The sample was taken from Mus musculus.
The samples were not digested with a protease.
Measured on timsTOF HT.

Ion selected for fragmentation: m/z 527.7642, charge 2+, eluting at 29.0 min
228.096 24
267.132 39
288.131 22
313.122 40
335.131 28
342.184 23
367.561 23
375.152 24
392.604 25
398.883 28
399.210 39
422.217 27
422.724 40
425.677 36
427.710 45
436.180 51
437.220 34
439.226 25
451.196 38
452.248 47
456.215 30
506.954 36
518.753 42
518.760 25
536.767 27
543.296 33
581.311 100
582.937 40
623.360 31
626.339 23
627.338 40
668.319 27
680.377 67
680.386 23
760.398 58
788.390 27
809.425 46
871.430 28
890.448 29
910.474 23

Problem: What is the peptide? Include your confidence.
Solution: SGTEVKWTF, firm, 99%

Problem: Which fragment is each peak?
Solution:
* 581.311 = y4
* 680.377 = y5
* 760.398 = a7
* 809.425 = y6
* 267.132 = y2
* 543.296 = int EVKW
* 456.215 = b5-H2O
* 871.430 = b8-H2O
* 788.390 = b7
* 518.760 = precursor-H2O++
* 228.096 = b3-H2O
* 375.152 = b4
* 910.474 = y7